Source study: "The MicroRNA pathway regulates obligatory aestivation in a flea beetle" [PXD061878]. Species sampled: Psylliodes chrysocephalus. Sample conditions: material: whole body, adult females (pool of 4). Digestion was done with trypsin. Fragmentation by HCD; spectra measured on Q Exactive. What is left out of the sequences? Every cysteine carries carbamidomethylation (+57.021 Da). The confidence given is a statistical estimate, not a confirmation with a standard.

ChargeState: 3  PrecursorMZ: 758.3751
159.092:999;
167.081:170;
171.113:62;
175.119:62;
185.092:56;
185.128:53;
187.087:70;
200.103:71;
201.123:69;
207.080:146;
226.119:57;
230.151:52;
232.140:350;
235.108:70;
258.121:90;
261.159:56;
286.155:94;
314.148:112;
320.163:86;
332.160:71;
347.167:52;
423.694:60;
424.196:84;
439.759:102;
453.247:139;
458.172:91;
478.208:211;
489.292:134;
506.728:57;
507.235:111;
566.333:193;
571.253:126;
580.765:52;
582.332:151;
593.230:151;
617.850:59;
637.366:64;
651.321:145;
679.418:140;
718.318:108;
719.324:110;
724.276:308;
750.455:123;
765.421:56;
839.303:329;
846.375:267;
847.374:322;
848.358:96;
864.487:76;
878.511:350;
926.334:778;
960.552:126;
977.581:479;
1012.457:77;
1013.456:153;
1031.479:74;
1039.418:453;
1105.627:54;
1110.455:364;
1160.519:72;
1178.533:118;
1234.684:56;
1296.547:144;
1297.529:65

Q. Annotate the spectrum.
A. 175.119: y(1) +R, 232.140: y(2) +G, 347.167: y(3) +D, 478.208: y(4) +M, 593.230: y(5) +D, 724.276: y(6) +M, 839.303: y(7) +D, 926.334: y(8) +S, 1039.418: y(9) +L, 1110.455: y(10) +A, 1296.547: y(11) +W, 453.247: b(4), 566.333: b(5) +I, 679.418: b(6) +L, 750.455: b(7) +A, 878.511: b(8) +Q, 977.581: b(9) +V, 1234.684: b(11) +WA, 960.552: b(9)-NH3, 185.128: internal LA, 200.103: internal AQ, 201.123: internal LS, 226.119: internal PQ, 286.155: internal VW, 637.366: internal PQNILA, 159.092: Imm-W

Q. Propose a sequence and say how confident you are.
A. LPQNILAQVWALSDMDMDGR (99%)

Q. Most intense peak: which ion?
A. m/z 159.092 is Imm-W: the immonium ion of tryptophan.